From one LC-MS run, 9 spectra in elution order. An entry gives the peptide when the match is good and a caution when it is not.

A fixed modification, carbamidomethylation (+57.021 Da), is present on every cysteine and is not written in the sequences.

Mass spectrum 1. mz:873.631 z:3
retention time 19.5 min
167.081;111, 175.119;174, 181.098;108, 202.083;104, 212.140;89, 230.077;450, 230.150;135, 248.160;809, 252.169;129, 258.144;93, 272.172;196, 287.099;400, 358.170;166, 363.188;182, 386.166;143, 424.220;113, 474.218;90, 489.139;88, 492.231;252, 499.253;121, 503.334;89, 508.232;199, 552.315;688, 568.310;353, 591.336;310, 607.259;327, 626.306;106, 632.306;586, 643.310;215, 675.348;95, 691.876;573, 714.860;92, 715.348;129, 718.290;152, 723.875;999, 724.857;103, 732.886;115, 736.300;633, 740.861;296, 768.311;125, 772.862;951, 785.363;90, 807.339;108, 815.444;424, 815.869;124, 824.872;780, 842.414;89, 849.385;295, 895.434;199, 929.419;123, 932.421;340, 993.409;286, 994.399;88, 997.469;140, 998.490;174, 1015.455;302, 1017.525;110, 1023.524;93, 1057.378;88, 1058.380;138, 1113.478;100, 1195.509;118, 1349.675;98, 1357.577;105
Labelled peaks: 248.160 y2 | 363.188 y3 | 492.231 y4 | 607.259 y5 | 736.300 y6 | 849.385 y7 | 230.077 b2 | 287.099 b3 | 386.166 b4 | 643.310 b6 | 230.150 y2-H2O | 474.218 y4-H2O | 718.290 y6-H2O | 932.421 y8-H3PO4 | 202.083 a2 | 358.170 a4
Top candidate: NDGVKES(+79.97)S(+79.97)ES(+79.97)TNTT(+79.97)IEDEDTK [15%]; else NDGVKES(+79.97)S(+79.97)EST(+79.97)NTT(+79.97)IEDEDTK [15%]; else NDGVKES(+79.97)SES(+79.97)T(+79.97)NTT(+79.97)IEDEDTK [10%]; else NDGVKESS(+79.97)ES(+79.97)T(+79.97)NTT(+79.97)IEDEDTK [10%]
The site of the modification is ambiguous.

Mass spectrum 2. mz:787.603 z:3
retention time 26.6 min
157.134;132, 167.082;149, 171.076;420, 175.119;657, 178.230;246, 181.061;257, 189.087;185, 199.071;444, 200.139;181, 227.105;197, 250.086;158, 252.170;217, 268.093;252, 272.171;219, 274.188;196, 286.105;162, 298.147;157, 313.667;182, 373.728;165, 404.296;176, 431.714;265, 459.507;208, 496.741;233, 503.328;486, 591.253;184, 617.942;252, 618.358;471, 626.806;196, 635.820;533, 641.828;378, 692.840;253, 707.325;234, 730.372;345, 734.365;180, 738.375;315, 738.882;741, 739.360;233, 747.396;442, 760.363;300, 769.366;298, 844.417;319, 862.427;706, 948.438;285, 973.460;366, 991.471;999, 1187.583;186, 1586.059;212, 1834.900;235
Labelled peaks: 175.119 y1 | 274.188 y2 | 503.328 y4 | 252.170 y4²⁺ | 618.358 y5 | 747.396 y6 | 862.427 y7 | 431.714 y7²⁺ | 991.471 y8 | 730.372 y6-NH3 | 844.417 y7-H2O | 973.460 y8-H2O | 1187.583 y10-H3PO4 | 199.071 b2-H3PO4 | 286.105 b3-H3PO4
Top candidate: ES(+79.97)SES(+79.97)T(+79.97)NTT(+79.97)IEDEDTKVR [30%]; else ES(+79.97)SES(+79.97)TNT(+79.97)T(+79.97)IEDEDTKVR [10%]; else ES(+79.97)SES(+79.97)T(+79.97)NT(+79.97)TIEDEDTKVR [10%]; else ES(+79.97)SEST(+79.97)NT(+79.97)T(+79.97)IEDEDTKVR [10%]
The site of the modification is ambiguous.

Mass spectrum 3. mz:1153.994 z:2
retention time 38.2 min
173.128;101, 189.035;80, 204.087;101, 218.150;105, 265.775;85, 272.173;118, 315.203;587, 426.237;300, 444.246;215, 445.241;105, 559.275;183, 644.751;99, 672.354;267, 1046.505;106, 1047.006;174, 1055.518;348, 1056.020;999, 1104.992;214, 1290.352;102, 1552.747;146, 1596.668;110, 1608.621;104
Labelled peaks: 218.150 y2 | 315.203 y3 | 444.246 y4 | 559.275 y5 | 672.354 y6 | 426.237 y4-H2O
Top candidate: KGS(+79.97)AEGSS(+79.97)DEEGKLVIDEPAK selected as M+1 [30%]; else KGSAEGS(+79.97)S(+79.97)DEEGKLVIDEPAK selected as M+1 [30%]; else KGS(+79.97)AEGS(+79.97)SDEEGKLVIDEPAK selected as M+1 [25%]
The site of the modification is ambiguous.

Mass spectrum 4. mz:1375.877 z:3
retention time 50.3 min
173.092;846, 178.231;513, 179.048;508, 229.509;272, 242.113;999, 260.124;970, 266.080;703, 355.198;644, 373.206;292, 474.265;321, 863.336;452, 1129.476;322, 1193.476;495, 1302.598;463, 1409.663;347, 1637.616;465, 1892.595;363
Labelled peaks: nothing assigned
Top candidate: unknown

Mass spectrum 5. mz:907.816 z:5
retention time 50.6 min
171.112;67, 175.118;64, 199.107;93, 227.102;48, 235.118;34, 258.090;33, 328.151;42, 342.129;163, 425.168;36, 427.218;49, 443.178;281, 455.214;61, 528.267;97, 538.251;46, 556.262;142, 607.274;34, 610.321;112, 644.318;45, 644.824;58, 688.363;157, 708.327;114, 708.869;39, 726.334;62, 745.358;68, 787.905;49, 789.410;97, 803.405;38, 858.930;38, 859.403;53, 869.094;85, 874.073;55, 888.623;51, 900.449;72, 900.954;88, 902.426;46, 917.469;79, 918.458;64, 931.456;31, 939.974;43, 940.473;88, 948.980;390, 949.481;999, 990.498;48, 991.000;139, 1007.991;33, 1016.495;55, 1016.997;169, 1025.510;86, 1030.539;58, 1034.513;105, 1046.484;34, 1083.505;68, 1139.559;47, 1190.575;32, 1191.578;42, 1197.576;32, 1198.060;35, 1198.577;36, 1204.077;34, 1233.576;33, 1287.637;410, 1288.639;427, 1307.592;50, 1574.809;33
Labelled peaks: 175.118 y1 | 789.410 y5 | 918.458 y6 | 900.449 y6-H2O
Top candidate: LHPDPGTWESFLENFMDGKVSYGSWY(+79.97)QHVKEWWELR selected as M+1 [15%]; else LHPDPGTWESFLENFMDGKVSY(+79.97)GSWYQHVKEWWELR selected as M+1 [10%]; else LHPDPGTWES(+79.97)FLENFMDGKVSYGSWYQHVKEWWELR selected as M+1 [10%]; else LHPDPGTWESFLENFMDGKVS(+79.97)YGSWYQHVKEWWELR selected as M+1 [5%]
The site of the modification is ambiguous.

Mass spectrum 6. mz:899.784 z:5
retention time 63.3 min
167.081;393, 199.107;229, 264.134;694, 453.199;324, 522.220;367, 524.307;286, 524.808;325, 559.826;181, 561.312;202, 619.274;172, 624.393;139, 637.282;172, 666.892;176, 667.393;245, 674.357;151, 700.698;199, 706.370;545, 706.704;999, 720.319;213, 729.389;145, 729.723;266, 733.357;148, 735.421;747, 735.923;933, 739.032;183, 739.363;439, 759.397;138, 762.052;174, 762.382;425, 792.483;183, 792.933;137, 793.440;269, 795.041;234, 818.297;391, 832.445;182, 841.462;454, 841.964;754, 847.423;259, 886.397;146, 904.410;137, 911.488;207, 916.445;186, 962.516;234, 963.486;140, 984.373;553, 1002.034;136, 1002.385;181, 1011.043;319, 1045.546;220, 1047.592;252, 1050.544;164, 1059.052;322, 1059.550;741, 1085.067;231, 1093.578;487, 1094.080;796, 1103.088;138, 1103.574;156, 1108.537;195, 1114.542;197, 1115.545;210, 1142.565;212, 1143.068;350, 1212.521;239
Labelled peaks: 1212.521 y10 | 733.357 b16-H3PO4²⁺
Top candidate: MASPPPSGPPSAAHT(+79.97)PFHQS(+79.97)PVEEKSEPQDFQEDSWGDTK selected as M+2 [10%]; else MAS(+79.97)PPPSGPPSAAHTPFHQS(+79.97)PVEEKSEPQDFQEDSWGDTK selected as M+2 [5%]; else MASPPPSGPPSAAHTPFHQS(+79.97)PVEEKS(+79.97)EPQDFQEDSWGDTK selected as M+2 [5%]
The site of the modification is ambiguous.

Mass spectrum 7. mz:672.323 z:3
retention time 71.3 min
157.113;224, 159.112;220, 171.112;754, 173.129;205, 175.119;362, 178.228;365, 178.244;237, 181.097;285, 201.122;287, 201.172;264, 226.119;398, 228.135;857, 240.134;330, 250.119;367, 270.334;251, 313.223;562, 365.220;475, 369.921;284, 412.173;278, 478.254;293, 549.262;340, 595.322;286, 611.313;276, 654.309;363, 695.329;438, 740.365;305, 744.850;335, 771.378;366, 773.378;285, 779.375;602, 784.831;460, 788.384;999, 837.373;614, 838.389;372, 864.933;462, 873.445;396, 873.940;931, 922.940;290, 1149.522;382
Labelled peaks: 365.220 y3 | 654.309 y6 | 837.373 y14²⁺ | 171.112 b2 | 228.135 b3 | 201.122 y2-NH3 | 549.262 y5-H2O | 695.329 y12-H3PO4²⁺ | 788.384 y14-H3PO4²⁺ | 873.445 y16-H3PO4²⁺ | 873.940 y16-H3PO4²⁺ M+1
Top candidate: GLGISVLEMS(+79.97)HRSSDFAK selected as M+1 [30%]; else GLGISVLEMSHRS(+79.97)SDFAK selected as M+1 [20%]; else GLGISVLEMSHRSS(+79.97)DFAK selected as M+1 [15%]
The site of the modification is ambiguous.

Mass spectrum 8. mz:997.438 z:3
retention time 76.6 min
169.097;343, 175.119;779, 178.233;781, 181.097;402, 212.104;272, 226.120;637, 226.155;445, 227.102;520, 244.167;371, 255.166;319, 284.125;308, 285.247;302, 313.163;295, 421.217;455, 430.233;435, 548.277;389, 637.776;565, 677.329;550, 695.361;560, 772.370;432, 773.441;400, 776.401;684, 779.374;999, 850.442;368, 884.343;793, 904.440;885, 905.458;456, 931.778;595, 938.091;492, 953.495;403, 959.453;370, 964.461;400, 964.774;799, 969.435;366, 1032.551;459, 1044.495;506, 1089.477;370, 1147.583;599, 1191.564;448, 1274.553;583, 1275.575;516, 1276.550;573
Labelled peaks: 175.119 y1 | 548.277 y4 | 677.329 y5 | 776.401 y6 | 904.440 y7 | 1032.551 y8 | 1147.583 y9 | 313.163 b3-H3PO4 | 964.461 p-H3PO4³⁺
Top candidate: SRS(+79.97)LSESY(+79.97)ELSSDLQDKQVEMLER selected as M+1 [15%]; else SRS(+79.97)LS(+79.97)ESYELSSDLQDKQVEMLER selected as M+1 [10%]; else SRS(+79.97)LSES(+79.97)YELSSDLQDKQVEMLER selected as M+1 [10%]; else S(+79.97)RSLSESY(+79.97)ELSSDLQDKQVEMLER selected as M+1 [10%]
The site of the modification is ambiguous.

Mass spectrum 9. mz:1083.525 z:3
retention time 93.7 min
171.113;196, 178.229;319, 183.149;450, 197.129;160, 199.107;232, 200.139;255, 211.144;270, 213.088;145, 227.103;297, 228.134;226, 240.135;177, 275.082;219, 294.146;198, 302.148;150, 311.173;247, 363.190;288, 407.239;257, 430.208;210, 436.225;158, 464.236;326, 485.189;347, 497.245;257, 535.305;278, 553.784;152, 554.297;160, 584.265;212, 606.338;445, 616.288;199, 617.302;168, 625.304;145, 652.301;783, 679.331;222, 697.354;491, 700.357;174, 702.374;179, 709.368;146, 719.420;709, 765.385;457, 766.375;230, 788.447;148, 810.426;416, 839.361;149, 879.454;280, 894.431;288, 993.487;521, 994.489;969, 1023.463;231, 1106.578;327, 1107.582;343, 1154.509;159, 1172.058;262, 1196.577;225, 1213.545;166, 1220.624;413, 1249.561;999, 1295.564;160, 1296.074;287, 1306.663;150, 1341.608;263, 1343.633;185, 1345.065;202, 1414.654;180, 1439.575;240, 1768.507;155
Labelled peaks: 171.113 b2 | 407.239 b4 | 535.305 b5 | 606.338 b6 | 719.420 b7 | 879.454 b8 | 993.487 b9 | 497.245 b9²⁺ | 1106.578 b10 | 553.784 b10²⁺ | 1220.624 b11 | 227.103 y2-H2O | 485.189 y4-NH3 | 1107.582 b10 M+1
Top candidate: GLVHQAICNLNIT(+79.97)LPIYAKESESDQEPE [45%]; else GLVHQAICNLNITLPIY(+79.97)AKESESDQEPE [15%]; else GLVHQAICNLNITLPIYAKES(+79.97)ESDQEPE [10%]; else GLVHQAICNLNITLPIYAKESES(+79.97)DQEPE [10%]
The site of the modification is ambiguous.

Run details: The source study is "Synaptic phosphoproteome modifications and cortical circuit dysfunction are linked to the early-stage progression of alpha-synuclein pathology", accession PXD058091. Species of origin: Mus musculus. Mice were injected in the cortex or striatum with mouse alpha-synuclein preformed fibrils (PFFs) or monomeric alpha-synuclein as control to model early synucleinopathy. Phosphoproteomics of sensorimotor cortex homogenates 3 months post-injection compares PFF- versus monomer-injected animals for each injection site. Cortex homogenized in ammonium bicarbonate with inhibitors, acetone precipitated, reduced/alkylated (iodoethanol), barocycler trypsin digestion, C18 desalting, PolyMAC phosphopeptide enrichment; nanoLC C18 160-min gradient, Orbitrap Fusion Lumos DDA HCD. Sample details: strain: C57; material: sensorimotor cortex homogenate; treatment: monomeric alpha-synuclein (control); time: 3 months post-injection; extract: phosphopeptide enrichment (PolyMAC). Digestion: trypsin. For these measurements the instrument was Orbitrap Fusion Lumos and fragmentation was done by HCD.